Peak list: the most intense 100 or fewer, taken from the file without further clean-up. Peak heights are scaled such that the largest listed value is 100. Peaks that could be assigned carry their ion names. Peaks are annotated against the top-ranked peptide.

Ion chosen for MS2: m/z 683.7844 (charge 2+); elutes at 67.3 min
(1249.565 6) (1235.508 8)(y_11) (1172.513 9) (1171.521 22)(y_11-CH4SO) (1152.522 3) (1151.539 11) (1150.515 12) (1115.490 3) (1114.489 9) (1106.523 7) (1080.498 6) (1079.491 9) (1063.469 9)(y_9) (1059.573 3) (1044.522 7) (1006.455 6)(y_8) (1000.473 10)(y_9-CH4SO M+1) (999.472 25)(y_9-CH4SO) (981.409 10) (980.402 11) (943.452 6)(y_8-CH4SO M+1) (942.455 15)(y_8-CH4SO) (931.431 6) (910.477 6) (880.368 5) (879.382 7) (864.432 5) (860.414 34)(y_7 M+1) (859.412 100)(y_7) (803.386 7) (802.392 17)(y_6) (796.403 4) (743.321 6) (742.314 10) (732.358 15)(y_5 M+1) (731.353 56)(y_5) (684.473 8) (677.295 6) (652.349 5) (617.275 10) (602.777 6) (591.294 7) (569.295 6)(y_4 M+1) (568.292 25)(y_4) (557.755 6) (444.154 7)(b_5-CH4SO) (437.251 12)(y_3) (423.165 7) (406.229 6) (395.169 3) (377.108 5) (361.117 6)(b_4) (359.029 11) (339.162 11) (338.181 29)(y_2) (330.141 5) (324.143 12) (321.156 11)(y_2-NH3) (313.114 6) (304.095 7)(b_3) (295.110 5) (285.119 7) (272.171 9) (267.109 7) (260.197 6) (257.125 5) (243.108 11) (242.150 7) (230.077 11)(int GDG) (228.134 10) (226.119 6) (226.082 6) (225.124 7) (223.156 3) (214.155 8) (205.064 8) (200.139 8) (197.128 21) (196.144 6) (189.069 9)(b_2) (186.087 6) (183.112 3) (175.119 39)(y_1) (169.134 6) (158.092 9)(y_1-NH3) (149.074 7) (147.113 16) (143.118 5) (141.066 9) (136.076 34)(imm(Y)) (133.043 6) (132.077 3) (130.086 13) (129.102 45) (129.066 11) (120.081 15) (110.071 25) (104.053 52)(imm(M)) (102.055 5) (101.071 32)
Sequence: MGDGM[Oxidation]GAYMVYR (near certain)
Mods: oxidation on M5
Calculated monoisotopic mass: 1365.5516 Da
Explained intensity: 48%
Bond coverage: 11 of 11
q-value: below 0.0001
Precursor neutral mass: 1365.554 Da

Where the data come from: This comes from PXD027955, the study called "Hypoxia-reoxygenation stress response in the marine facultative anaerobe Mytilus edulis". Organism: Mytilus edulis. Conditions of this sample: material: digestive gland mitochondria; extract: phosphoprotein enrichment; treatment: hypoxia-reoxygenation (10 min anoxia, 15 min reoxygenation). The protease here was trypsin. Spectra were acquired on Q Exactive.